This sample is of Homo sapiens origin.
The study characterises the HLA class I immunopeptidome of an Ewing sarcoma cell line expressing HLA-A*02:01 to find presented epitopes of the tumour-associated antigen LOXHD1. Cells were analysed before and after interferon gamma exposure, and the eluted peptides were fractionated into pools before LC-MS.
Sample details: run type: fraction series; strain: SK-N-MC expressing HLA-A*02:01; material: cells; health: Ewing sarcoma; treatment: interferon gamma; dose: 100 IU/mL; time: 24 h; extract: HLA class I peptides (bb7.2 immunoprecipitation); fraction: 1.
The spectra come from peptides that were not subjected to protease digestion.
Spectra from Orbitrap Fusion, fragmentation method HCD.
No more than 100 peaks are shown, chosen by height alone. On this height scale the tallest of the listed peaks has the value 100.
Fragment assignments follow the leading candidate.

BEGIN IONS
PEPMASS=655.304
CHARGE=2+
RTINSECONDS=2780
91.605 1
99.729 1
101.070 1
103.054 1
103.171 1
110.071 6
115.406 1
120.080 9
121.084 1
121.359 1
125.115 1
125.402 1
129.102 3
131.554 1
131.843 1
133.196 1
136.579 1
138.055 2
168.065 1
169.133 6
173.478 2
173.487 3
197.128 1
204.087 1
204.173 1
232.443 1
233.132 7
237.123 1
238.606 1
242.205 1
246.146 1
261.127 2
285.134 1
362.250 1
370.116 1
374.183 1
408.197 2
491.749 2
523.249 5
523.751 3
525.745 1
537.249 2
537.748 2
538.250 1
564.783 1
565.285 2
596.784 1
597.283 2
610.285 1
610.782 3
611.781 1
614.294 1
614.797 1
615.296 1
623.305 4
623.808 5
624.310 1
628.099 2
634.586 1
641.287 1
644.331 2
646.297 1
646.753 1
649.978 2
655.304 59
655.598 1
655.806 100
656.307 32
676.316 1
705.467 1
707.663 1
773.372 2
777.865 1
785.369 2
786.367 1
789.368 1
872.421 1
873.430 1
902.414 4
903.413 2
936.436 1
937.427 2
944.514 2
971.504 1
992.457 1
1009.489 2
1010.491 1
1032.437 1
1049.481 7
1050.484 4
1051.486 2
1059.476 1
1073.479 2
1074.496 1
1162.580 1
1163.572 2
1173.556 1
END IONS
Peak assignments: 237.123 is y2; 374.183 is y3; 644.331 is y5; 773.372 is y6; 902.414 is y7; 1049.481 is y8; 1162.580 is y9; 261.127 is b2; 408.197 is b3; 936.436 is b7; 1073.479 is b8; 537.249 is b8++; 610.782 is b9++; 197.128 is b2-CH4SO; 1009.489 is b8-CH4SO; 233.132 is a2; 623.305 is precursor-CH4SO++; 646.297 is precursor-H2O++; 655.304 is precursor++; 110.071 is imm H; 120.080 is imm F; 121.084 is imm F iso1; 537.748 is b8++ iso1; 538.250 is b8++ iso2; 623.808 is precursor-CH4SO++ iso1; 624.310 is precursor-CH4SO++ iso2; 903.413 is y7 iso1; 1010.491 is b8-CH4SO iso1; 1050.484 is y8 iso1; 1051.486 is y8 iso2
Proposed sequence: M[Oxidation]LFEERNHFA (prob. 99%)
Modified residues: oxidation on M1
Calculated mass: 1308.5921 Da
Backbone bonds with an ion: 8 of 9
Protein match: Chromosome-associated kinesin KIF4A (KIF4A, O95239)
Residues: 901-910
Organism: Homo sapiens
Stretches of unproven order: R6-N7